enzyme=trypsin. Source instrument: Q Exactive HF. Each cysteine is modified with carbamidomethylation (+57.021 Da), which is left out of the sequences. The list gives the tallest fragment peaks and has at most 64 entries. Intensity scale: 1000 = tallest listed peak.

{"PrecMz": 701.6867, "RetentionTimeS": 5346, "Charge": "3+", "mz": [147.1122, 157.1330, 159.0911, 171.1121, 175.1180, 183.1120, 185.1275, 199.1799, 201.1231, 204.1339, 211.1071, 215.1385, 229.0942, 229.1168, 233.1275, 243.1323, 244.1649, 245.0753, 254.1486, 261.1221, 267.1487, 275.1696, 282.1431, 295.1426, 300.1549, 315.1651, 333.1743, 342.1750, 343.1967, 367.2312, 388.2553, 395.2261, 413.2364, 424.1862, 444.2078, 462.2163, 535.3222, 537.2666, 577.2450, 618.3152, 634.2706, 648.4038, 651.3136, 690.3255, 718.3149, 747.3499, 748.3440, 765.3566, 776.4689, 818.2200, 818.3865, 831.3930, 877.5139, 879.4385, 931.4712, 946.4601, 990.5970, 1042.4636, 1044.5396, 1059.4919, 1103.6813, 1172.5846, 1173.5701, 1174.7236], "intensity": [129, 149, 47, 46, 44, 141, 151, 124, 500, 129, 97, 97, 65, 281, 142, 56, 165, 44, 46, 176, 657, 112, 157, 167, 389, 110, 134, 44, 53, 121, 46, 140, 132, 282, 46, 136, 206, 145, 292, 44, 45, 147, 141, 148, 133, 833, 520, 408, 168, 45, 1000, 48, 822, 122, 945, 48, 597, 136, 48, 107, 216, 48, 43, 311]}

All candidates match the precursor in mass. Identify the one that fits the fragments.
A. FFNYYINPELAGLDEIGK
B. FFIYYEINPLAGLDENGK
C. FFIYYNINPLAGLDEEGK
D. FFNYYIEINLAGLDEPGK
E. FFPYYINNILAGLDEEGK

Option E. How many b and y ions does each candidate match? 5 for A, 3 for B, 11 for C, 3 for D and 15 for E.

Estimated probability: 99%
Annotated peaks:
147.11 y(1)
204.13 y(2)
267.15 a(2)
295.14 b(2)
315.17 y(3)-H2O
333.17 y(3)
342.18 internal-INN
424.19 internal-PYY
444.21 y(4)-H2O
462.22 y(4)
537.27 internal-PYYI
577.25 y(5)
651.31 internal-PYYIN
690.33 y(6)
718.31 b(5)
747.35 y(7)
765.36 internal-PYYINN
818.39 y(8)
831.39 b(6)
931.47 y(9)
1042.46 b(8)-NH3
1044.54 y(10)
1059.49 b(8)
1172.58 b(9)
Further peaks fit a co-eluting peptide: EVALLTQIFLGAK (2+, m/z 701.92): b(2) 229.12, y(3) 275.17, b(3) 300.15, y(4) 388.26, b(4) 413.24, y(5) 535.32, y(6) 648.40, y(8) 877.51, y(9) 990.60, y(10) 1103.68